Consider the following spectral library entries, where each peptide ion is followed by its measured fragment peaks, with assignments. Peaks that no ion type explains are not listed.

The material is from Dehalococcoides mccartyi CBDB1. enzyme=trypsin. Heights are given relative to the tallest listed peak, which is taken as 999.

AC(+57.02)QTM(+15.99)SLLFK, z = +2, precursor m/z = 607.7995
• mz: 129.1022, height: 104, label: y(1)-H2O
• mz: 147.1131, height: 222, label: y(1)
• mz: 204.0805, height: 229, label: a(2)
• mz: 232.0753, height: 587, label: b(2)
• mz: 289.0966, height: 97, label: C(+57.02)Q internal
• mz: 294.1812, height: 495, label: y(2)
• mz: 407.2662, height: 235, label: y(3)
• mz: 483.2609, height: 264, label: y(8)-H2O²⁺
• mz: 563.2754, height: 251, label: y(9)-H2O²⁺
• mz: 572.2809, height: 340, label: y(9)²⁺
• mz: 754.4189, height: 211, label: y(6)
• mz: 791.4698, height: 167, label: y(7)-CH4SO
• mz: 855.4655, height: 762, label: y(7)
• mz: 919.5276, height: 311, label: y(8)-CH4SO
• mz: 965.5157, height: 132, label: y(8)-H2O
• mz: 966.5005, height: 309, label: y(8)-NH3
• mz: 983.5240, height: 999, label: y(8)
Assignment confidence: 99%

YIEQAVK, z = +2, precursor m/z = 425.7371
• mz: 129.1022, height: 99, label: y(1)-H2O
• mz: 130.0862, height: 90, label: y(1)-NH3
• mz: 136.0758, height: 987, label: imm. Y
• mz: 147.1129, height: 146, label: y(1)
• mz: 240.0983, height: 45, label: EQ-H2O internal
• mz: 246.1810, height: 97, label: y(2)
• mz: 249.1597, height: 944, label: a(2)
• mz: 258.1085, height: 51, label: EQ internal
• mz: 277.1544, height: 98, label: b(2)
• mz: 311.1347, height: 150, label: EQA-H2O internal
• mz: 317.2192, height: 140, label: y(3)
• mz: 329.1472, height: 123, label: EQA internal
• mz: 428.2143, height: 50, label: EQAV internal
• mz: 428.2513, height: 45, label: y(4)-NH3
• mz: 445.2771, height: 83, label: y(4)
• mz: 556.3096, height: 199, label: y(5)-H2O
• mz: 574.3203, height: 999, label: y(5)
• mz: 687.4043, height: 479, label: y(6)
Assignment confidence: 99%

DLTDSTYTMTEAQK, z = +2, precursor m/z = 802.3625
• mz: 201.1236, height: 999, label: a(2)
• mz: 217.0821, height: 122, label: TD internal
• mz: 229.1187, height: 389, label: b(2)
• mz: 275.1705, height: 99, label: y(2)
• mz: 304.1149, height: 86, label: TDS internal
• mz: 312.1566, height: 69, label: b(3)-H2O
• mz: 330.1659, height: 223, label: b(3)
• mz: 346.2089, height: 261, label: y(3)
• mz: 427.1813, height: 70, label: b(4)-H2O
• mz: 445.1942, height: 103, label: b(4)
• mz: 475.2504, height: 94, label: y(4)
• mz: 514.2169, height: 75, label: b(5)-H2O
• mz: 532.2276, height: 71, label: b(5)
• mz: 576.2982, height: 257, label: y(5)
• mz: 615.2587, height: 94, label: b(6)-H2O
• mz: 707.3422, height: 298, label: y(6)
• mz: 808.3870, height: 616, label: y(7)
• mz: 971.4510, height: 591, label: y(8)
• mz: 1072.4930, height: 332, label: y(9)
• mz: 1159.5261, height: 381, label: y(10)
• mz: 1257.5465, height: 65, label: y(11)-NH3
• mz: 1274.5560, height: 336, label: y(11)
• mz: 1375.5996, height: 264, label: y(12)
• mz: 1376.6110, height: 272, label: y(12) M+1
Assignment confidence: 99%

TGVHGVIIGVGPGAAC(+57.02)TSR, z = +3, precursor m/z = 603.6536
• mz: 212.1029, height: 118, label: GPG internal
• mz: 283.1404, height: 93, label: GPGA internal
• mz: 410.1929, height: 999, label: y(8)²⁺
• mz: 438.7039, height: 710, label: y(9)²⁺
• mz: 523.2300, height: 215, label: y(4)
• mz: 551.2934, height: 264, label: b(6)
• mz: 594.2666, height: 484, label: y(5)
• mz: 597.6517, height: 95, label: parent-H2O³⁺
• mz: 664.3818, height: 366, label: b(7)
• mz: 665.3058, height: 266, label: y(6)
• mz: 722.3277, height: 419, label: y(7)
• mz: 777.4642, height: 284, label: b(8)
• mz: 819.3789, height: 867, label: y(8)
• mz: 834.4861, height: 863, label: b(9)
• mz: 876.3991, height: 613, label: y(9)
• mz: 933.5515, height: 404, label: b(10)
• mz: 990.5750, height: 337, label: b(11)
Assignment confidence: 99%

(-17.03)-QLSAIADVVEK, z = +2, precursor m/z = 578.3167
• mz: 147.1125, height: 27, label: y(1)
• mz: 197.1283, height: 27, label: a(2)
• mz: 225.1235, height: 28, label: b(2)
• mz: 258.1450, height: 32, label: y(2)-H2O
• mz: 276.1550, height: 65, label: y(2)
• mz: 286.1396, height: 26, label: ADV internal
• mz: 294.1446, height: 70, label: b(3)-H2O
• mz: 312.1558, height: 173, label: b(3)
• mz: 355.1969, height: 64, label: a(4)
• mz: 365.1821, height: 288, label: b(4)-H2O
• mz: 375.2239, height: 72, label: y(3)
• mz: 383.1927, height: 361, label: b(4)
• mz: 387.2222, height: 36, label: y(7)²⁺
• mz: 468.2810, height: 75, label: a(5)
• mz: 474.2934, height: 84, label: y(4)
• mz: 496.2757, height: 97, label: b(5)
• mz: 567.3143, height: 26, label: b(6)
• mz: 589.3200, height: 162, label: y(5)
• mz: 660.3571, height: 999, label: y(6)
• mz: 682.3387, height: 28, label: b(7)
• mz: 773.4409, height: 395, label: y(7)
• mz: 844.4751, height: 103, label: y(8)
• mz: 931.5078, height: 32, label: y(9)
Assignment confidence: 99%